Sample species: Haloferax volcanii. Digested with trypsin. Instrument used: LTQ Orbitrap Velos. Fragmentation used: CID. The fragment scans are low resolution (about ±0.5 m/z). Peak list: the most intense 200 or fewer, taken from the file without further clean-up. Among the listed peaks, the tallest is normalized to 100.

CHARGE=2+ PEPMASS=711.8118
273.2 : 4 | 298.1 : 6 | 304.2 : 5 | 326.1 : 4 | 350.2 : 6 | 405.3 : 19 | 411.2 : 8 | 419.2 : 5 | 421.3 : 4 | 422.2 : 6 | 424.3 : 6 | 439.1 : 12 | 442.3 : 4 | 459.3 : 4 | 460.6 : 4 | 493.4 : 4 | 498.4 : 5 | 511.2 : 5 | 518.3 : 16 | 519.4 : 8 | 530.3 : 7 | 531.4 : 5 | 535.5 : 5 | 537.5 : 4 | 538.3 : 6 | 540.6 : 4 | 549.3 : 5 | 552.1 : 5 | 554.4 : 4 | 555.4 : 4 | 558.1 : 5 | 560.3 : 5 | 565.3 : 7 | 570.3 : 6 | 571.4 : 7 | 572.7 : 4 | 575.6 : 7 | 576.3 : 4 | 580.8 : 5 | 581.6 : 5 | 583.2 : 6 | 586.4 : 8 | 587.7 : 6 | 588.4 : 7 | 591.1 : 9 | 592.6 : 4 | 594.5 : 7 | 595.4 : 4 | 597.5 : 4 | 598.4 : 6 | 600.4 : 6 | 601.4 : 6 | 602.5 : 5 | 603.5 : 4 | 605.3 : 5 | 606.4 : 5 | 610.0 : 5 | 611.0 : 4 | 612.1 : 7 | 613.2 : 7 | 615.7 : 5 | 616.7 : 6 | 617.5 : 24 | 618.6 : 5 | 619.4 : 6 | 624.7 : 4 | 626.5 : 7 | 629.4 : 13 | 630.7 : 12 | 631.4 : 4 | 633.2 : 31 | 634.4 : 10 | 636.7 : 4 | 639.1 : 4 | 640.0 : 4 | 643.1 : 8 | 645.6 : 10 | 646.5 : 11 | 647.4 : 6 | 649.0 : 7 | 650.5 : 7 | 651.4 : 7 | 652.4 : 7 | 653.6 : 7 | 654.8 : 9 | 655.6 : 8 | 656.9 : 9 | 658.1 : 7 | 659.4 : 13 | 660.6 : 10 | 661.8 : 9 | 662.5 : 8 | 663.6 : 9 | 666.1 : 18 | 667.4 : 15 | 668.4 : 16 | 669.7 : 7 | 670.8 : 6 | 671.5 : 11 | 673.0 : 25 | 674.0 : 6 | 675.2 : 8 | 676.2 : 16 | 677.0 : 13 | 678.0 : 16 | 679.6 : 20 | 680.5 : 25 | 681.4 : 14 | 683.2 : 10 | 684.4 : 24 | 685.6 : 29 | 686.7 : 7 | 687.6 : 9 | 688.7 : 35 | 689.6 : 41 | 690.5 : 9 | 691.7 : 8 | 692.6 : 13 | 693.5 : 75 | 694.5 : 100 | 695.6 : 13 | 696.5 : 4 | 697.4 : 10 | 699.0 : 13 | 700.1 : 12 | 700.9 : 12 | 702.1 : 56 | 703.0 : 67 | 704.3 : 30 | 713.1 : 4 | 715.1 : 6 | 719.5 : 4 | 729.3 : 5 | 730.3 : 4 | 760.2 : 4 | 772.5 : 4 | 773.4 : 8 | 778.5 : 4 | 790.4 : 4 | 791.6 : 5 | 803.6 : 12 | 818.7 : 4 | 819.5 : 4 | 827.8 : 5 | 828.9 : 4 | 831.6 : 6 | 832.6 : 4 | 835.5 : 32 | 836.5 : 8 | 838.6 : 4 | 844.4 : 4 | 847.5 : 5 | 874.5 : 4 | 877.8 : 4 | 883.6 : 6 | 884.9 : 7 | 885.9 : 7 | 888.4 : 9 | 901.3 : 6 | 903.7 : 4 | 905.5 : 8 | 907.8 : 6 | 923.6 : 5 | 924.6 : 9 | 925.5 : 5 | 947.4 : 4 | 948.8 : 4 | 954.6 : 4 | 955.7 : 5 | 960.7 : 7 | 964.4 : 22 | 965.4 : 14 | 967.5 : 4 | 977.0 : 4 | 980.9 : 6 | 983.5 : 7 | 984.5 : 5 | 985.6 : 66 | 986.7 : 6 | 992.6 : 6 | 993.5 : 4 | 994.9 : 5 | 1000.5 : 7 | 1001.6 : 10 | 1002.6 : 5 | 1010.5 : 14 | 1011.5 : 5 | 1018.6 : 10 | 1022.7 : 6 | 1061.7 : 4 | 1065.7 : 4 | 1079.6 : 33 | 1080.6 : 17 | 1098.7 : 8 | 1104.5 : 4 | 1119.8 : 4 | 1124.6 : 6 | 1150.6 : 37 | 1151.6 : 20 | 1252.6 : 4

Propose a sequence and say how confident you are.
{"NGTADEMADITER": "very high, 99%"}

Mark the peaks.
273.2 = b3, 304.2 = y2, 405.3 = y3, 442.3 = b5-NH3, 459.3 = b5, 518.3 = y4, 570.3 = b6-H2O, 633.2 = y5, 634.4 = y5 iso1, 654.8 = y12++, 703.0 = precursor-H2O++, 704.3 = y6, 773.4 = b8-NH3, 790.4 = b8, 835.5 = y7, 836.5 = y7 iso1, 888.4 = b9-NH3, 905.5 = b9, 964.4 = y8, 965.4 = y8 iso1, 1000.5 = b10-H2O, 1018.6 = b10, 1079.6 = y9, 1080.6 = y9 iso1, 1150.6 = y10, 1151.6 = y10 iso1